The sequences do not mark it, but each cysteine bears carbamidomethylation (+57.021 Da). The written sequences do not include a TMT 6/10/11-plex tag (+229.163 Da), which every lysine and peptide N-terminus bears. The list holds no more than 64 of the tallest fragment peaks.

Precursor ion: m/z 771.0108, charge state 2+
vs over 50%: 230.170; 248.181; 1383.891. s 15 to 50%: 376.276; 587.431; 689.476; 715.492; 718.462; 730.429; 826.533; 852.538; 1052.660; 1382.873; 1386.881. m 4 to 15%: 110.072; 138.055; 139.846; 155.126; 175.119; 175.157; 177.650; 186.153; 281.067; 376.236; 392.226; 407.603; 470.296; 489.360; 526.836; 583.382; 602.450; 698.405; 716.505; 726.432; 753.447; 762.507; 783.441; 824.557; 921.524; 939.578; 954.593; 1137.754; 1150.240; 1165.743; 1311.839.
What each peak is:
230.170	intact tag
376.276	y1
587.431	b1
689.476	y4
826.533	y5
715.492	b2
1052.660	b5
852.538	b3
489.360	y2
602.450	y3
939.578	b4
1165.743	b6
762.507	prec-NH3(2+)
954.593	y6
526.836	b5(2+)
1137.754	a6
470.296	b4(2+)
824.557	a3
110.072	Imm-H
583.382	b6(2+)
ID: KQHSLLK, very high, 99%
Formula: C62[13C]12H128N15[15N]3O16
Theoretical neutral mass: 1540.0069 Da
Mass error: +0.1 ppm
Explained intensity: 48%
Cleavages seen: 6 of 6
Taxon: Homo sapiens
Neutral mass: 1540.007 Da
Order taken from the database: none

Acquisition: Sample species: Homo sapiens. Quantitative proteomics comparing synovial tissue from rheumatoid arthritis and osteoarthritis patients undergoing joint replacement. Patient samples were pooled into three groups per disease, TMT-labelled, combined into one multiplex and fractionated by high pH reversed phase; each run is one fraction of the mixed sample. Recorded for this sample: run type: fraction series; material: synovial tissue; mixed groups: rheumatoid arthritis pools and osteoarthritis pools; extract: high pH reversed-phase peptide fraction. Digestion of the proteins employed trypsin. The measurements used Q Exactive as the mass spectrometer and HCD for fragmentation.